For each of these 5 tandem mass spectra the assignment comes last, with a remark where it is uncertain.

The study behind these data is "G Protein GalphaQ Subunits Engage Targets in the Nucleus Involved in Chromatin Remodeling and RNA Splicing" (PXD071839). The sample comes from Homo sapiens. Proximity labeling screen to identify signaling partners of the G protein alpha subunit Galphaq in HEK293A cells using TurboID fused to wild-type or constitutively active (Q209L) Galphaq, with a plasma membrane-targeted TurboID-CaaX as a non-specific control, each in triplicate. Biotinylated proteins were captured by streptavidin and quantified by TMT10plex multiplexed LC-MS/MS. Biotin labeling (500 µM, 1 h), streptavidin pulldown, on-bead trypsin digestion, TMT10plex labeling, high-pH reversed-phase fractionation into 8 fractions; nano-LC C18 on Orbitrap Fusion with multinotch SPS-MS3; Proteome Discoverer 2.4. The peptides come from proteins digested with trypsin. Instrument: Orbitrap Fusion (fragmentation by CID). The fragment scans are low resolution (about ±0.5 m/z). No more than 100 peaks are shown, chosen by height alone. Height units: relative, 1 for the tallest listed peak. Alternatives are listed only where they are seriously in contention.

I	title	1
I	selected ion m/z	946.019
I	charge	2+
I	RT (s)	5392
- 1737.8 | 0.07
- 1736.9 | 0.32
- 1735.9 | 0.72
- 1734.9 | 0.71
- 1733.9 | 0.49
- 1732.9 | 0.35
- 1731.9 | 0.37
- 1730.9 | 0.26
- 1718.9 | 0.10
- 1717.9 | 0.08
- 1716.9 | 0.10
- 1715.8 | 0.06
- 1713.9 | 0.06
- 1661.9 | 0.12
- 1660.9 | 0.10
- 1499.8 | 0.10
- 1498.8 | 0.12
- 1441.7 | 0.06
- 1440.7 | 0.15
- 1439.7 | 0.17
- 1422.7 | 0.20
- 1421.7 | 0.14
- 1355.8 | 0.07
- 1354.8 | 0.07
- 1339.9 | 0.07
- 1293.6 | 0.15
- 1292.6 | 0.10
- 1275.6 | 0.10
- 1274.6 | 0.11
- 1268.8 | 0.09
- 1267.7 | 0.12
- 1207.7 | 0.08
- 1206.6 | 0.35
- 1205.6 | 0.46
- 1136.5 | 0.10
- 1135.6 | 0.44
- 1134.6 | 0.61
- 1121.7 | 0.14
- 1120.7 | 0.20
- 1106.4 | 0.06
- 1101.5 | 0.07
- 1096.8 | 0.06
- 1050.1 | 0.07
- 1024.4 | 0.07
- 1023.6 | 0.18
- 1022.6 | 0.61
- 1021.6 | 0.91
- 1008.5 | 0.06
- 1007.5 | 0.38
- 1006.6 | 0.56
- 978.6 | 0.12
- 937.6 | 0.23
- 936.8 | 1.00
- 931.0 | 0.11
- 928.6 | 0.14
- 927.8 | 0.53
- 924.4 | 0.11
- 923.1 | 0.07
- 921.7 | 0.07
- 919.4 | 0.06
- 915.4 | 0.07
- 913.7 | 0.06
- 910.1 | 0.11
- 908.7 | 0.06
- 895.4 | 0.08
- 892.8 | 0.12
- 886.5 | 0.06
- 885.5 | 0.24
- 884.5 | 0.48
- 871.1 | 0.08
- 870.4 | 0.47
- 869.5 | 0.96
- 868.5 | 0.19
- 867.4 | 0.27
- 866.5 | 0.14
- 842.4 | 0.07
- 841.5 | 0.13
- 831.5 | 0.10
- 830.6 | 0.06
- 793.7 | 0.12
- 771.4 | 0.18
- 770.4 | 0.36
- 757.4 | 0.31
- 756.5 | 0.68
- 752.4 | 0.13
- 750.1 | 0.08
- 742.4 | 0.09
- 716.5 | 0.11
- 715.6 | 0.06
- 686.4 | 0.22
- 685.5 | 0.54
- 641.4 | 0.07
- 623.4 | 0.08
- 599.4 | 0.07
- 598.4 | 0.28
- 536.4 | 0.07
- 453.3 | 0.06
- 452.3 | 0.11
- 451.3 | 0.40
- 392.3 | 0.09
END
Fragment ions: 451.3 (y1); 598.4 (y2); 685.5 (y3); 756.5 (y4); 884.5 (y5); 1021.6 (y6); 1120.7 (y7); 1267.7 (y8); 1354.8 (y9); 1498.8 (y11); 750.1 (y11^2+); 392.3 (b1); 536.4 (b3); 623.4 (b4); 770.4 (b5); 869.5 (b6); 1006.6 (b7); 1134.6 (b8); 1205.6 (b9); 1292.6 (b10); 1439.7 (b11); 866.5 (y5-H2O); 867.4 (y5-NH3); 752.4 (b5-H2O); 1274.6 (b10-H2O); 1421.7 (b11-H2O); 1422.7 (b11-NH3); 742.4 (a5); 841.5 (a6); 936.8 (parent-H2O^2+); 452.3 (y1 13C); 599.4 (y2 13C); 686.4 (y3 13C); 757.4 (y4 13C); 771.4 (b5 13C); 868.5 (y5-NH3 13C); 870.4 (b6 13C); 885.5 (y5 13C); 1007.5 (b7 13C); 1022.6 (y6 13C); 1121.7 (y7 13C); 1135.6 (b8 13C); 1206.6 (b9 13C); 1268.8 (y8 13C); 1355.8 (y9 13C); 1440.7 (b11 13C); 1499.8 (y11 13C)
Plausible peptides:
1. [TMTpro]-SGSSFVHQASFK[TMTpro] via the M+1 peak, confident

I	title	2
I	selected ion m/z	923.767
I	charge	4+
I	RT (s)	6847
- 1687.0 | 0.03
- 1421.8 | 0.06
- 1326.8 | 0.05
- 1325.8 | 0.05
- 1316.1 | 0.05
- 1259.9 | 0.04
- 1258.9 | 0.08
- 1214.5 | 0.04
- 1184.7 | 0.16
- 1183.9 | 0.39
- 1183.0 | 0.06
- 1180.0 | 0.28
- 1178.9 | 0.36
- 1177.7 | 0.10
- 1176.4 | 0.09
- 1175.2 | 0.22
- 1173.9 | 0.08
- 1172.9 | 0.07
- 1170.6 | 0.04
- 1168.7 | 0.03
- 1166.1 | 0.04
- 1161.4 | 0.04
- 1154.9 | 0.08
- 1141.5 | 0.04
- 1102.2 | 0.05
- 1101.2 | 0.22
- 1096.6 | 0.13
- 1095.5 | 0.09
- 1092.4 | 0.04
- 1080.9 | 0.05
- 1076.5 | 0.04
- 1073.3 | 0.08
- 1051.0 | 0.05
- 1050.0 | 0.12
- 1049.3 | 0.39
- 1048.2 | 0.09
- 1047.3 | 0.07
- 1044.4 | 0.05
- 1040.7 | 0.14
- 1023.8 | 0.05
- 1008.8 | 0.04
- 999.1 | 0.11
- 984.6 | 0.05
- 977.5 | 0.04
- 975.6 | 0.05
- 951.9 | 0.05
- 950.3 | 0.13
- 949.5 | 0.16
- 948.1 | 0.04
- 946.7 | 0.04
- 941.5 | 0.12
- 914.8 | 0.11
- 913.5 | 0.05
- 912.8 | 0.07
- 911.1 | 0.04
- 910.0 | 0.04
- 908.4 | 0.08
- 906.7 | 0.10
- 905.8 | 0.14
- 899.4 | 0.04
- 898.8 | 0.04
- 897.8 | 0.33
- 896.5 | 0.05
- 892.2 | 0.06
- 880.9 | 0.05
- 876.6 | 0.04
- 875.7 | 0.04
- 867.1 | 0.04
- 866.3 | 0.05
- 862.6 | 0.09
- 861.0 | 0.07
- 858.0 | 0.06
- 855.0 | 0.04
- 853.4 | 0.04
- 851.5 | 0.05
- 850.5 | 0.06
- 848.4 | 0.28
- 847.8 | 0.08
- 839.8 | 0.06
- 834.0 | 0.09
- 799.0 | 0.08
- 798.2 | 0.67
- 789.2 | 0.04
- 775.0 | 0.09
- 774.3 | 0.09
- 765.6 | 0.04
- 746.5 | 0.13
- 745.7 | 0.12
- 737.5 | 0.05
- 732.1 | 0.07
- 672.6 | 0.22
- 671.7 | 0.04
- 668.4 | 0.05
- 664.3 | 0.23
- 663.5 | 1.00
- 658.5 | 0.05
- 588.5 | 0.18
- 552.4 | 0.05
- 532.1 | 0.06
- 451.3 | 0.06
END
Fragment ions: 451.3 (y1); 552.4 (y2); 1325.8 (y6); 663.5 (y6^2+); 798.2 (y9^2+); 862.6 (y10^2+); 905.8 (y11^2+); 949.5 (y12^2+); 999.1 (y13^2+); 1101.2 (y15^2+); 1258.9 (y18^2+); 1421.8 (y21^2+); 737.5 (b1); 850.5 (b2); 746.5 (b8^2+); 848.4 (b10^2+); 897.8 (b11^2+); 941.5 (b12^2+); 1049.3 (b14^2+); 1183.9 (b17^2+); 1326.8 (b7-H2O); 1040.7 (b14-H2O^2+)
Plausible peptides:
1. [TMTpro]-K[TMTpro]LPN[Deamidated]NPAFGFVSSEPGDPEK[TMTpro]DTK[TMTpro], tentative
2. [TMTpro]-K[TMTpro]LPNN[Deamidated]PAFGFVSSEPGDPEK[TMTpro]DTK[TMTpro], tentative

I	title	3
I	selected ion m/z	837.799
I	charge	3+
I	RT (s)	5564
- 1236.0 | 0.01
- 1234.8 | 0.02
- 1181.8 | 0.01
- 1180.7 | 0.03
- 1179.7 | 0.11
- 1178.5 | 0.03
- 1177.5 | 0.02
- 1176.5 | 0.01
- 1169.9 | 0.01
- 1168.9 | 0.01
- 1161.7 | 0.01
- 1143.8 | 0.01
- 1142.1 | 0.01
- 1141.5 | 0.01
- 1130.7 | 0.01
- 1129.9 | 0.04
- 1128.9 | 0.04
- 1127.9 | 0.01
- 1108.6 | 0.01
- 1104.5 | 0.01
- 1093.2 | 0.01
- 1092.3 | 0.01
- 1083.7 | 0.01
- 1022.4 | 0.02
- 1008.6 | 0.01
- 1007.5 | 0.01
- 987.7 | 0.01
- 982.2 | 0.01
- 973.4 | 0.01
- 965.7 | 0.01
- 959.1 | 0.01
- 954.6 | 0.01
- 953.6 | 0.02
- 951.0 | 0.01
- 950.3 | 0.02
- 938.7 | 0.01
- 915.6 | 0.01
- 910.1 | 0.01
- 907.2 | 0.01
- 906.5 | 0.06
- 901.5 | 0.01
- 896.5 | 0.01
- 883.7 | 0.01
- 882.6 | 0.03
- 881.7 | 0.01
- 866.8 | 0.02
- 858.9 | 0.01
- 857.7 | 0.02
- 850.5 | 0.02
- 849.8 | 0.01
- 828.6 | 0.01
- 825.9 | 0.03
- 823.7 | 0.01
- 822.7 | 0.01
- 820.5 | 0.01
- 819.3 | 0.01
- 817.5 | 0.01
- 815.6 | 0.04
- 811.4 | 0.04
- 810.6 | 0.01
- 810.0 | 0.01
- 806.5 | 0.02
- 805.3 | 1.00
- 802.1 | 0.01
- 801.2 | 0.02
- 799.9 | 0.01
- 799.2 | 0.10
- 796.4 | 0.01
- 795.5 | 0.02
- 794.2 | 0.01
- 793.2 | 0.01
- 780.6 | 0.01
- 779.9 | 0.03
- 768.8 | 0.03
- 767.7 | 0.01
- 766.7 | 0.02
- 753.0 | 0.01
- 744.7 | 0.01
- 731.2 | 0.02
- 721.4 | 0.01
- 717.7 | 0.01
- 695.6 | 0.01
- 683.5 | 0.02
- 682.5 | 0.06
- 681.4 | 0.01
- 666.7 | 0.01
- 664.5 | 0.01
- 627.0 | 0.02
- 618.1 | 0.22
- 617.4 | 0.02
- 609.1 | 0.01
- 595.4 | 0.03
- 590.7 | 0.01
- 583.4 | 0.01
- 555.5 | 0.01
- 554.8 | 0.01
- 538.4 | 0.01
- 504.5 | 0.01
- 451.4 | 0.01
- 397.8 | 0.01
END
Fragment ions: 595.4 (y3); 682.5 (y4); 795.5 (y5); 882.6 (y6); 1179.7 (y9); 779.9 (b10^2+); 815.6 (b11^2+); 618.1 (b8-H3PO4^2+); 731.2 (b10-H3PO4^2+); 906.5 (b13-H2O^2+); 805.3 (parent-H3PO4^3+); 683.5 (y4 13C); 796.4 (y5 13C); 883.7 (y6 13C); 1180.7 (y9 13C)
Plausible peptides:
1. [TMTpro]-GK[TMTpro]GGVTGS[Phospho]PEASISGSK[TMTpro], fairly confident
2. [TMTpro]-GK[TMTpro]GGVT[Phospho]GSPEASISGSK[TMTpro], doubtful

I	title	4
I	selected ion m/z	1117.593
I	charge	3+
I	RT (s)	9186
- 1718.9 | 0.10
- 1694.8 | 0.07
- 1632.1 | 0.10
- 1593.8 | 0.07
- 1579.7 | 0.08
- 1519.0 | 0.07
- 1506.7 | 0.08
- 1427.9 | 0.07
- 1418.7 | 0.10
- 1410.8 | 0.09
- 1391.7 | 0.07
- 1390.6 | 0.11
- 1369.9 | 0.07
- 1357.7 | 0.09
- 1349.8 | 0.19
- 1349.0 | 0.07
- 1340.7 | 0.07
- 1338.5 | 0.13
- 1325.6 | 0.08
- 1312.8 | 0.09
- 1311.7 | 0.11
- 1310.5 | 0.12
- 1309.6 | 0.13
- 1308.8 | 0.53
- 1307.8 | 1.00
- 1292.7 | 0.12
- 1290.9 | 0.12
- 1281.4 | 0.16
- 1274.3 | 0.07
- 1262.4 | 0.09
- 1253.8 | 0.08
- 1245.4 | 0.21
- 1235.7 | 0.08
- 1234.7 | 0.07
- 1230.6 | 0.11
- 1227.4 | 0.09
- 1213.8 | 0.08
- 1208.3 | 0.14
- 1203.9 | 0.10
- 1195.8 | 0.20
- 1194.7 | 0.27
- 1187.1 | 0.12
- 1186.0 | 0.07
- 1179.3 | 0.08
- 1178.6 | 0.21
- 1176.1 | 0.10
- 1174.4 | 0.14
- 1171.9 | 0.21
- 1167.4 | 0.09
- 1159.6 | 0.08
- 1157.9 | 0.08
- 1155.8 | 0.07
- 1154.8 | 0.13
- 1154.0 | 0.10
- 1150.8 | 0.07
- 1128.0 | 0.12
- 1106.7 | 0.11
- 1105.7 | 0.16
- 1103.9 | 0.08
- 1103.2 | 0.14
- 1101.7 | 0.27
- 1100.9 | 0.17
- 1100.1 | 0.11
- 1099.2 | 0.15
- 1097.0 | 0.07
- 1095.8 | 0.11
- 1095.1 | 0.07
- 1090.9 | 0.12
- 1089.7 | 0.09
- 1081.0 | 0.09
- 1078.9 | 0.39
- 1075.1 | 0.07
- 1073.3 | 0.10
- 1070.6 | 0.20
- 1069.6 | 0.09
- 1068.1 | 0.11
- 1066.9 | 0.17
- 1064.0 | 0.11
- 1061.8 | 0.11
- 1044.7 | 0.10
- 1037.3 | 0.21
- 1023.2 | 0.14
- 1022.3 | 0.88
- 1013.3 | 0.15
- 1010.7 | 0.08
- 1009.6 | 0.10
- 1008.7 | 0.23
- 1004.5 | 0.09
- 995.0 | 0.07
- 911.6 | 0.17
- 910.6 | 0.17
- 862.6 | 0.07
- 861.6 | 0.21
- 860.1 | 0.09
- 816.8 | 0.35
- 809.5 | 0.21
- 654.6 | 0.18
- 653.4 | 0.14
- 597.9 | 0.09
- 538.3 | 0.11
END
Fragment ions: 538.3 (y2); 653.4 (y3); 809.5 (y5); 910.6 (y6); 1154.8 (y8); 1253.8 (y9); 1340.7 (y10); 1427.9 (y11); 1718.9 (y14); 860.1 (y14^2+); 1022.3 (y17^2+); 1078.9 (y18^2+); 861.6 (b5); 1008.7 (b6); 1194.7 (b7); 1307.8 (b8); 1099.2 (b17^2+); 1349.8 (b22^2+); 1235.7 (y9-H2O); 862.6 (b5 13C); 1009.6 (b6 13C); 1155.8 (y8 13C); 1195.8 (b7 13C); 1308.8 (b8 13C)
Plausible peptides:
1. [TMTpro]-SGLLWFWLPN[Deamidated]IGFSSSVDETGVDSK[TMTpro], tentative
2. [TMTpro]-SGLLWFWLPNIGFSSSVDETGVDSK[TMTpro] via the M+1 peak, doubtful

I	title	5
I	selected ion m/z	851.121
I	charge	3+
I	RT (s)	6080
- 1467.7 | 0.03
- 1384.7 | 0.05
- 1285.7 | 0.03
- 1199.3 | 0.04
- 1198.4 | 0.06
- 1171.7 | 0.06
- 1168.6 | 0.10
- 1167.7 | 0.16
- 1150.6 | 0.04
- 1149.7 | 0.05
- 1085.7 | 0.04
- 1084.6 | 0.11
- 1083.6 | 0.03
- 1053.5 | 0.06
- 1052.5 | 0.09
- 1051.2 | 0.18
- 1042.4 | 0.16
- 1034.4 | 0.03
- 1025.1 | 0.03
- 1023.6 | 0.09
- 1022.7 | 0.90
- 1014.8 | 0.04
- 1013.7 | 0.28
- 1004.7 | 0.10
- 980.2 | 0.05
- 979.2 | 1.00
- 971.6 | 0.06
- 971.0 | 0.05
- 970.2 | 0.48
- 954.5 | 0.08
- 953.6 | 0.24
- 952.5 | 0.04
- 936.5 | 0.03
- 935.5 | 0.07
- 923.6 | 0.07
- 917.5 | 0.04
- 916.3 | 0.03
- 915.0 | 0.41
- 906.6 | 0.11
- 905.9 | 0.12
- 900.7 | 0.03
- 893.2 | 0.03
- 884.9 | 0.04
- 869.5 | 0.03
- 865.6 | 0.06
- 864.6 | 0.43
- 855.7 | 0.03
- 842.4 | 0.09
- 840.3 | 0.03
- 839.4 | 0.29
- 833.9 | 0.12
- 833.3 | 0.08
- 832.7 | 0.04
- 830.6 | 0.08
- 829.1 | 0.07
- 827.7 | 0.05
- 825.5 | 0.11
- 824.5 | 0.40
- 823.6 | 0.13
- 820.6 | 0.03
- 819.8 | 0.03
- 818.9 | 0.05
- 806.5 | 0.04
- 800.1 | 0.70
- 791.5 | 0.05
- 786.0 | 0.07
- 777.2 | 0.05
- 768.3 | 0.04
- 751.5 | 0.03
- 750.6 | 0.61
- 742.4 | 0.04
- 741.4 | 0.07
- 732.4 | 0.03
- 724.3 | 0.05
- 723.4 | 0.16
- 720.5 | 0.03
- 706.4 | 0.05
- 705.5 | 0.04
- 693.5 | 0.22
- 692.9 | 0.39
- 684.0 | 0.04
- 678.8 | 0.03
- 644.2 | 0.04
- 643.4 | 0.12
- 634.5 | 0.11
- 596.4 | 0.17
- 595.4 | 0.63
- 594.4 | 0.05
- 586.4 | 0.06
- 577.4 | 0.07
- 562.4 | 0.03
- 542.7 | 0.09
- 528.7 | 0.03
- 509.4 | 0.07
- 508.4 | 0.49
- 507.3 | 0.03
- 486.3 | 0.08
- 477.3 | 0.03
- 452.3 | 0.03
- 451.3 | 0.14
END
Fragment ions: 451.3 (y1); 508.4 (y2); 595.4 (y3); 723.4 (y4); 824.5 (y5); 953.6 (y6); 1052.5 (y7); 1167.7 (y8); 1467.7 (y11); 741.4 (b3); 842.4 (b4); 971.6 (b5); 1084.6 (b6); 542.7 (b6^2+); 1171.7 (b7); 1285.7 (b8); 643.4 (b8^2+); 1384.7 (b9); 692.9 (b9^2+); 750.6 (b10^2+); 800.1 (b11^2+); 864.6 (b12^2+); 915.0 (b13^2+); 979.2 (b14^2+); 1022.7 (b15^2+); 1051.2 (b16^2+); 705.5 (y4-H2O); 806.5 (y5-H2O); 935.5 (y6-H2O); 970.2 (b14-H2O^2+); 1013.7 (b15-H2O^2+); 905.9 (y14^2+ or b13-H2O^2+); 452.3 (y1 13C); 509.4 (y2 13C); 596.4 (y3 13C); 724.3 (y4 13C); 742.4 (b3 13C); 825.5 (y5 13C); 954.5 (y6 13C); 1053.5 (y7 13C); 1085.7 (b6 13C); 1168.6 (y8 13C)
Plausible peptides:
1. [TMTpro]-H[Carbamidomethyl]ELTEISNVDVETQSGK[TMTpro], leaning
2. [TMTpro]-HE[Carbamidomethyl]LTEISNVDVETQSGK[TMTpro], doubtful